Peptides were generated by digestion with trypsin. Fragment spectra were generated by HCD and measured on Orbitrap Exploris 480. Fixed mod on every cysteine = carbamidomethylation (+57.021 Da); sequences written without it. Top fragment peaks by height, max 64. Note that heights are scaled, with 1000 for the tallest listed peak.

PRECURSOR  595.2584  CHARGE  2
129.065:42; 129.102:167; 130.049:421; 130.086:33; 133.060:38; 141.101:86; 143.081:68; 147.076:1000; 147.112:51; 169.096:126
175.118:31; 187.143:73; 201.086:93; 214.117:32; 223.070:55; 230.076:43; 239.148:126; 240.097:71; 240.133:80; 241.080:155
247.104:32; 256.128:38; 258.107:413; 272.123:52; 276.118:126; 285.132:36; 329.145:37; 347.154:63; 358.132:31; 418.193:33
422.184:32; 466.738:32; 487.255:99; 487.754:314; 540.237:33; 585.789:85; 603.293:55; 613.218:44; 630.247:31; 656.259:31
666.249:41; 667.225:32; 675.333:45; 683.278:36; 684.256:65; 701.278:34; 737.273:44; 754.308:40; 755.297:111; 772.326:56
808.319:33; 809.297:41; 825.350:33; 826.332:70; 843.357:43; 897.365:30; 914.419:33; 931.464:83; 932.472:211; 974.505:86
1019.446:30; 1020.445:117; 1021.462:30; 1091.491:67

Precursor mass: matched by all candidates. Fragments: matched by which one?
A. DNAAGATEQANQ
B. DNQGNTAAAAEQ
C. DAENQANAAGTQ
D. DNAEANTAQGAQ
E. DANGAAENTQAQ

The peptide is DNQGNTAAAAEQ (B).

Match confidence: secure
Fragment matches:
129.065  y1-H2O
130.049  y1-NH3
143.081  int. AA
147.076  y1
201.086  int. AE
214.117  int. AAA
230.076  b2
258.107  y2-H2O
272.123  int. AAE
276.118  y2
329.145  y3-H2O
347.154  y3
358.132  b3
418.193  y4
613.218  b6-NH3
630.247  b6
683.278  b7-H2O
684.256  b7-NH3
701.278  b7
754.308  b8-H2O
755.297  b8-NH3
772.326  b8
825.350  b9-H2O
826.332  b9-NH3
843.357  b9
897.365  b10-NH3